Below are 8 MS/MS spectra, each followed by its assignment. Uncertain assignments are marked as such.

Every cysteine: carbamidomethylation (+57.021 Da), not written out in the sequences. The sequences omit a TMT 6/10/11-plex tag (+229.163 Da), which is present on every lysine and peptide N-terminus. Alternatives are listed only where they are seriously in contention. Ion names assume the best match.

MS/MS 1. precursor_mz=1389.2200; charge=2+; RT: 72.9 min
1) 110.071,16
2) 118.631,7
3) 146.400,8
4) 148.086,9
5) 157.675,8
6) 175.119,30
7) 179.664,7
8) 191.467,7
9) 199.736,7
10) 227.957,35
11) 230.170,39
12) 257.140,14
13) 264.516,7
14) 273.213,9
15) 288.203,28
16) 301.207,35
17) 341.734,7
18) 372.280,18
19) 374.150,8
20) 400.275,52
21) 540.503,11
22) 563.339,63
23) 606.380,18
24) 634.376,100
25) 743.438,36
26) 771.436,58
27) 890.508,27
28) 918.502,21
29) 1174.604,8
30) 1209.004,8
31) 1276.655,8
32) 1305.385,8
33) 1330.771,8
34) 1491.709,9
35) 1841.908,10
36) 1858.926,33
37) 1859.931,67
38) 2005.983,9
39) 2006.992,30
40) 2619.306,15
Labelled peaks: 175.119: y1; 288.203: y2; 1174.604: y10; 1858.926: y16; 2005.983: y17; 301.207: b1; 400.275: b2; 563.339: b3; 634.376: b4; 771.436: b5; 918.502: b6; 1841.908: y16-NH3; 273.213: a1; 372.280: a2; 606.380: a4; 743.438: a5; 890.508: a6; 374.150: internal-NCV; 110.071: imm. H; 230.170: cleaved tag; 1859.931: y16 13C; 2006.992: y17 13C
Interpretation: AVYAHFPINCVTSENNTVIEIR as its M+1 isotope 90%

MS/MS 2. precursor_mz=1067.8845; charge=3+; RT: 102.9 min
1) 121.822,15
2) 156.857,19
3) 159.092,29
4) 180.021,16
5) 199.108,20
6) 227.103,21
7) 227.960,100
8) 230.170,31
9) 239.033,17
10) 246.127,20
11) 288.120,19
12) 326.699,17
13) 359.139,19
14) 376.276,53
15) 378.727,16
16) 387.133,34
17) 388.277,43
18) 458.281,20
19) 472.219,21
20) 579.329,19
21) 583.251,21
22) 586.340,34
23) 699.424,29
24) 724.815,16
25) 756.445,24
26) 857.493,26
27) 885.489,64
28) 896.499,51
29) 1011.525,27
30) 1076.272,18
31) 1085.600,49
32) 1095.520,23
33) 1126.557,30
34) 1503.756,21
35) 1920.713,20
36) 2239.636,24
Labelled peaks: 579.329: y5; 896.499: y8; 1011.525: y9; 1126.557: y10; 1503.756: y13; 458.281: b2; 586.340: b3; 699.424: b4; 756.445: b5; 885.489: b6; 1085.600: b8; 857.493: a6; 387.133: internal-PEC; 230.170: cleaved tag
Interpretation: VEQLGEISIPECITYLDN(deam)GFLYIGAR as its M+1 isotope 90%

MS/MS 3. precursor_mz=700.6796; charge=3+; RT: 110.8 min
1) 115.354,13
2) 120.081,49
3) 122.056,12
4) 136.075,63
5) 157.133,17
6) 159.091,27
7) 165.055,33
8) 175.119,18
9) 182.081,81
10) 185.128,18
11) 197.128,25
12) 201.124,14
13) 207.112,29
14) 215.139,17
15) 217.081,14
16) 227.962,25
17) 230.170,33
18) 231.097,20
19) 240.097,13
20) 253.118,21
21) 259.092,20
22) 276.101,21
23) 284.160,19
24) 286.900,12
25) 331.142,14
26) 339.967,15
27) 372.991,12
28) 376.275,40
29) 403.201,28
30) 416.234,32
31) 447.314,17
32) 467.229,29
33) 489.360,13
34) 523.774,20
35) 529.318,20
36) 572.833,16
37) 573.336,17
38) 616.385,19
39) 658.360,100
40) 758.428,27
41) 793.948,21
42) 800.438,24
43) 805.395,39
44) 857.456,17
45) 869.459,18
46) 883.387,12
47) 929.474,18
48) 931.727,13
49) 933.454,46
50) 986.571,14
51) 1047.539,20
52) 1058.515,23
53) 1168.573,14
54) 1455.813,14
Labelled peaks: 182.081: y1; 253.118: y2; 416.234: b2; 529.318: b3; 658.360: b4; 805.395: b5; 933.454: b6; 869.459: b6-CH4SO; 136.075: imm. Y; 230.170: cleaved tag
Interpretation: ADLEM(ox)QIESLTEELAY 90%

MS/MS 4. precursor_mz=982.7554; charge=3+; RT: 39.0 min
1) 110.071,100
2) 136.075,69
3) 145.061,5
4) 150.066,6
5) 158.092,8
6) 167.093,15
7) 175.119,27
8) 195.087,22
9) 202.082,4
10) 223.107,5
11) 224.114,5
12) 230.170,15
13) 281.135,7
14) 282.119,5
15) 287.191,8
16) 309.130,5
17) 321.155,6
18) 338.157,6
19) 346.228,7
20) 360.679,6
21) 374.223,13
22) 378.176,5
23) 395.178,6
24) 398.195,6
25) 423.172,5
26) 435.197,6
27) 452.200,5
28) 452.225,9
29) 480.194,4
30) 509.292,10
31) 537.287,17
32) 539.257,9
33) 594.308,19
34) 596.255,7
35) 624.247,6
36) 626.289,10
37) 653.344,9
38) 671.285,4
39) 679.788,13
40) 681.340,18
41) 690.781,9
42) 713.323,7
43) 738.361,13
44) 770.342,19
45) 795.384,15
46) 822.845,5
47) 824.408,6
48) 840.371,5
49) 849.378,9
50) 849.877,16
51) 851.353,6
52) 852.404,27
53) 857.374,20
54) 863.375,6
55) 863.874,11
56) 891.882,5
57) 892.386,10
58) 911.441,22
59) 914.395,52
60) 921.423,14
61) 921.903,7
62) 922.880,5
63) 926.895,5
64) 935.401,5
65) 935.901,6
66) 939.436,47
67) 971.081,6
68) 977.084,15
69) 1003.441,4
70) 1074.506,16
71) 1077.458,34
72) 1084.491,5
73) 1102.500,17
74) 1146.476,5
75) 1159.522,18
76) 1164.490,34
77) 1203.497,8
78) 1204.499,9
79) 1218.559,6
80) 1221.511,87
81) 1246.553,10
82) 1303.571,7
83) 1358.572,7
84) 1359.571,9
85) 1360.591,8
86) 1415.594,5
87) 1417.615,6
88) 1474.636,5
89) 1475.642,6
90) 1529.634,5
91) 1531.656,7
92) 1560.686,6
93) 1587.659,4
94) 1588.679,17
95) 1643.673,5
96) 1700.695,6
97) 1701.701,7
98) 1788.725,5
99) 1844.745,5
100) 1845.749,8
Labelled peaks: 175.119: y1; 1415.594: y13; 1529.634: y15; 1643.673: y17; 1700.695: y18; 1844.745: y20; 922.880: y20^2+; 374.223: b2; 594.308: b4; 681.340: b5; 738.361: b6; 1102.500: b10; 1246.553: b12; 1303.571: b13; 1360.591: b14; 1417.615: b15; 1474.636: b16; 1531.656: b17; 158.092: y1-NH3; 1084.491: b10-H2O; 346.228: a2; 653.344: a5; 1074.506: a10; 1218.559: a12; 977.084: parent-NH3^3+; 202.082: internal-SGG; 435.197: internal-DYR; 136.075: imm. Y; 230.170: cleaved tag; 1475.642: b16 13C; 1701.701: y18 13C; 1845.749: y20 13C
Interpretation: SGGYSGYSGGSGGGGGGSGGYND(-h2o)GDYRSSR 10%; else SGGYSGYSGGSGGGGGGSGGYNDGD(-h2o)YRSSR 10%; else SGGYSGYSGGSGGGGGGS(-h2o)GGYNDGDYRSSR 5%; else SGGYSGYSGGSGGGGGGSGGYNDGDYRS(-h2o)SR 5%
Localization is not certain.

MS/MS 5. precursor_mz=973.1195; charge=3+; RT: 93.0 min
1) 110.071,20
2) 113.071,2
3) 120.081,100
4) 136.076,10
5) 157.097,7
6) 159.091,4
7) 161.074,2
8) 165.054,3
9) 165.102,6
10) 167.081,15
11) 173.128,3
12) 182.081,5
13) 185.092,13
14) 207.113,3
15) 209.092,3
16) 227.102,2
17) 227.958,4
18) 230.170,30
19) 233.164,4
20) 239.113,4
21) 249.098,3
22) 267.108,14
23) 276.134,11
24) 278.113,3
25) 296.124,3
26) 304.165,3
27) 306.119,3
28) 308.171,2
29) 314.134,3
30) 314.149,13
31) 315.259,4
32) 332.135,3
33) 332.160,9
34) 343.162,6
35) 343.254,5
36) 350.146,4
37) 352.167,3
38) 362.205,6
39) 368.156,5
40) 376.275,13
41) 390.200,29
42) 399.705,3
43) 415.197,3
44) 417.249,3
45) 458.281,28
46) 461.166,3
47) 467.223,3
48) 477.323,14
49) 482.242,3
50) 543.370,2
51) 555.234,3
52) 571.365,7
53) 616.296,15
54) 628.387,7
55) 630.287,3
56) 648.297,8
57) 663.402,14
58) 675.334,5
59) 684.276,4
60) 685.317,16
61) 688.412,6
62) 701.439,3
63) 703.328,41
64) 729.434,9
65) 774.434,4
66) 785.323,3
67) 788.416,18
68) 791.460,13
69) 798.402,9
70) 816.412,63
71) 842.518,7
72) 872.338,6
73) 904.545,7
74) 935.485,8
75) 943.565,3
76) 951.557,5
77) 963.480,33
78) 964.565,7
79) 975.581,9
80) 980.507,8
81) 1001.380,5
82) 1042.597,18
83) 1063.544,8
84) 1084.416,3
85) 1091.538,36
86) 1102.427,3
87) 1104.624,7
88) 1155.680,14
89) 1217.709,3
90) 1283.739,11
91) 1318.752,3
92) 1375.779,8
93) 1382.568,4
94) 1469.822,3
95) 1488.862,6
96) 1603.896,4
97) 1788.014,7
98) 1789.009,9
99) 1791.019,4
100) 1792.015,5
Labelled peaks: 182.081: y1; 648.297: y5; 1382.568: y12; 390.200: b1; 616.296: b3; 703.328: b4; 816.412: b5; 963.480: b6; 1091.538: b7; 630.287: y5-H2O; 685.317: b4-H2O; 798.402: b5-H2O; 362.205: a1; 675.334: a4; 788.416: a5; 935.485: a6; 1063.544: a7; 157.097: internal-PS-CO; 167.081: internal-PS-H2O; 185.092: internal-PS; 209.092: internal-PE-H2O; 227.102: internal-PE; 239.113: internal-HE-CO; 249.098: internal-HE-H2O; 267.108: internal-HE; 276.134: internal-FQ; 296.124: internal-PES-H2O; 308.171: internal-GIH; 314.134: internal-PES; 314.149: internal-PSF-H2O; 332.160: internal-PSF; 350.146: internal-HET-H2O; 368.156: internal-HET; 467.223: internal-HETV; 110.071: imm. H; 120.081: imm. F; 136.076: imm. Y; 230.170: cleaved tag
Interpretation: CPESLFQPSFLGMESCGIHETVY 90%

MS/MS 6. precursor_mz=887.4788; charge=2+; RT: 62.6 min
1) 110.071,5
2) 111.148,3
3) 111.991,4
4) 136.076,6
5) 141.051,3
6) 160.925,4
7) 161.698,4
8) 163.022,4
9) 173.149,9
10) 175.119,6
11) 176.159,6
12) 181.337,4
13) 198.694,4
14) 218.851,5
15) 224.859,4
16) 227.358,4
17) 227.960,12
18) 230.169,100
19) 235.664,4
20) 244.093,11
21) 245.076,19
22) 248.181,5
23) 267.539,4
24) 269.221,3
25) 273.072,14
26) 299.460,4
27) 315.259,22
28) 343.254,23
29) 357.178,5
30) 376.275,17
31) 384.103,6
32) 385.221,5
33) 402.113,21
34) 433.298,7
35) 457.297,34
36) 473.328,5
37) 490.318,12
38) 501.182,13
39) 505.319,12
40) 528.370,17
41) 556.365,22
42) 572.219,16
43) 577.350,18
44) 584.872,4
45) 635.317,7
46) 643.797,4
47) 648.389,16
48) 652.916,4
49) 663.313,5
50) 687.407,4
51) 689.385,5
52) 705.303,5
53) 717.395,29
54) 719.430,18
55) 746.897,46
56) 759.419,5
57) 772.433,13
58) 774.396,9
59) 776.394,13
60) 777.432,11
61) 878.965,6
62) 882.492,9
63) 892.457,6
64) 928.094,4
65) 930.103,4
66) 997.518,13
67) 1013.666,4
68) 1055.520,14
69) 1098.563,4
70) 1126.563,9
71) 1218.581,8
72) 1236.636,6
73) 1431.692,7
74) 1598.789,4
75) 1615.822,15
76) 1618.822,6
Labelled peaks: 376.275: y1; 433.298: y2; 490.318: y3; 577.350: y4; 648.389: y5; 777.432: y6; 892.457: y7; 1055.520: y8; 1218.581: y9; 1431.692: y11; 343.254: b1; 457.297: b2; 556.365: b3; 719.430: b4; 882.492: b5; 997.518: b6; 1126.563: b7; 759.419: y6-H2O; 315.259: a1; 528.370: a3; 1098.563: a7; 878.965: parent-NH3^2+; 136.076: imm. Y; 230.169: cleaved tag
Interpretation: INVYYN(deam)EASGGK 99%

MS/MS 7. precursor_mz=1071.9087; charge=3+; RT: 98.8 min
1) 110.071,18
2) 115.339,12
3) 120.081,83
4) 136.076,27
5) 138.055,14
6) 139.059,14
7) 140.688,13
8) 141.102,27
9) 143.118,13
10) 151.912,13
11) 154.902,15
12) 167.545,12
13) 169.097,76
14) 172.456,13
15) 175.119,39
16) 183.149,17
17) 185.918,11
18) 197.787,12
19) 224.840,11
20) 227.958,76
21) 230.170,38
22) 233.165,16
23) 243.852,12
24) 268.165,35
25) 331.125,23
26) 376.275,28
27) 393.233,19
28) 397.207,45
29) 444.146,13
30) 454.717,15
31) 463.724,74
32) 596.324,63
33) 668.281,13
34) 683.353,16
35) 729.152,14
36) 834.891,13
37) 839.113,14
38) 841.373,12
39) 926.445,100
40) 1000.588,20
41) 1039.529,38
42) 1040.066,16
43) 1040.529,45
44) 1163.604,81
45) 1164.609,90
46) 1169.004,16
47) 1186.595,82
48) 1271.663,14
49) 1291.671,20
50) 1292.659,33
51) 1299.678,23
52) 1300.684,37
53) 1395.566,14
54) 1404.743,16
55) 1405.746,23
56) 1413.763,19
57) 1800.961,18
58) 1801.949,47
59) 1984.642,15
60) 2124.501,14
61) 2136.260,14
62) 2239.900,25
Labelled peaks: 175.119: y1; 1163.604: y11; 1291.671: y12; 1404.743: y13; 1800.961: y17; 596.324: b4; 683.353: b5; 926.445: b7; 1039.529: b8; 1186.595: b9; 1299.678: b10; 1300.684: y24-NH3^2+; 268.165: internal-PAV; 331.125: internal-DSQ; 397.207: internal-PAVE; 120.081: imm. F; 230.170: cleaved tag; 1040.529: b8 13C; 1164.609: y11 13C; 1405.746: y13 13C
Interpretation: GPPDSQDLFILPAVEIQPTASEAFTAIR as its M+1 isotope 90%

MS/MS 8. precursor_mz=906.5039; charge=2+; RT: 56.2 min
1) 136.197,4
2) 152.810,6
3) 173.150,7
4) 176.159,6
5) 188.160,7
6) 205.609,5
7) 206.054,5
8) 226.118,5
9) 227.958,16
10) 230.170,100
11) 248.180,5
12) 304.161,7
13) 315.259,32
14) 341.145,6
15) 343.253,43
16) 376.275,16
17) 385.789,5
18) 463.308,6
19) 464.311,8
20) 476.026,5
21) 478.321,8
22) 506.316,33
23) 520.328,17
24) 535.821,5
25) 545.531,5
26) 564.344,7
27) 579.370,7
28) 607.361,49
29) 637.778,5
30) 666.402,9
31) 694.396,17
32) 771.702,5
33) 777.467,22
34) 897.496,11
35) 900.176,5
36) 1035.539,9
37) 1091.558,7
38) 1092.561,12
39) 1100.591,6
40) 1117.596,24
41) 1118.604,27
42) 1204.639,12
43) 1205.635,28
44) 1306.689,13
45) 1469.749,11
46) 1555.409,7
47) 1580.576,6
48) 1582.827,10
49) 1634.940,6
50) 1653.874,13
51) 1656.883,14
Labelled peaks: 376.275: y1; 463.308: y2; 520.328: y3; 777.467: y6; 1117.596: y9; 343.253: b1; 506.316: b2; 607.361: b3; 694.396: b4; 1091.558: b8; 1204.639: b9; 315.259: a1; 478.321: a2; 579.370: a3; 666.402: a4; 341.145: internal-PNE; 230.170: cleaved tag; 1092.561: b8 13C; 1118.604: y9 13C; 1205.635: b9 13C
Interpretation: LYTSPNEGLSGSK as its M+1 isotope 99%

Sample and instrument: The sample was sourced from Drosophila melanogaster. Conditions of this sample: material: embryos; time: 18-24 h after egg laying; extract: anti-HA immunoprecipitation; mixed conditions: BRWD3-HA IP and Oregon-R control IP, 3 replicates each. Cleavage enzyme: trypsin. Instrument used: Orbitrap Fusion. Fragmentation used: HCD.